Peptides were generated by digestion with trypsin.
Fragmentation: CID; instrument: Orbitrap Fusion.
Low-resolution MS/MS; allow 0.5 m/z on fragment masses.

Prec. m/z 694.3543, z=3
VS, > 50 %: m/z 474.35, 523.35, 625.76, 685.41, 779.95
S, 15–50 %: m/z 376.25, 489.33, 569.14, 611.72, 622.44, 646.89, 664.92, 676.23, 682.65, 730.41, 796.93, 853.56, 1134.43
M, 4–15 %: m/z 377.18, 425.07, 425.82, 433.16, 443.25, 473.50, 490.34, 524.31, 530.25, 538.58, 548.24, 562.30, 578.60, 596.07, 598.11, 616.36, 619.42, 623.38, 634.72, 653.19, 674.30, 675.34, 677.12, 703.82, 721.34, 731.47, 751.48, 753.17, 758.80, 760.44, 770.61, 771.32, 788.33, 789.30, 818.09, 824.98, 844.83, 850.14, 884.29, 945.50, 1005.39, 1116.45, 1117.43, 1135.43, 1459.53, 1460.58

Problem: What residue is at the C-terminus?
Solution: Residue: lysine (K).

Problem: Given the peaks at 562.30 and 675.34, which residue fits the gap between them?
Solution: Between the peaks lies a gap of 113.04, matching leucine or isoleucine (L/I), for which the residue mass is 113.08.

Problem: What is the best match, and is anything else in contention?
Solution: FEGVELNTDEPPMVFK(tmt)
Match probability: 99%

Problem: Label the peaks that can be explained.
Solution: 376.25 (y1), 377.18 (y1 isotope), 425.82 (y5^2), 433.16 (b4), 474.35 (y6^2), 523.35 (y2), 524.31 (y2 isotope), 562.30 (b5), 616.36 (b11^2), 622.44 (y3), 623.38 (y3 isotope), 646.89 (y9^2), 664.92 (b12^2), 675.34 (b6), 703.82 (y10^2), 721.34 (b13-H2O^2), 730.41 (b13^2), 751.48 (y11-H2O^2), 760.44 (y11^2), 779.95 (b14^2), 824.98 (y12^2), 853.56 (b15^2), 1005.39 (b9), 1116.45 (b10-H2O), 1117.43 (b10-NH3), 1134.43 (b10), 1135.43 (b10 isotope), 1459.53 (b13), 1460.58 (b13 isotope)

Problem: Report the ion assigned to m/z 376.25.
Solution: Ion: y1. m/z: 376.25. Corresponds to the last residue (K), charge 1+.

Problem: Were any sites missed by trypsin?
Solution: No missed sites.

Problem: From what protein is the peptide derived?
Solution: Ubiquitin carboxyl-terminal hydrolase 14 (USP14, P54578), residues 15 to 30.

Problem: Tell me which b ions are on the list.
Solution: b4, b5, b6, b9, b10, b11, b12, b13, b14 and b15.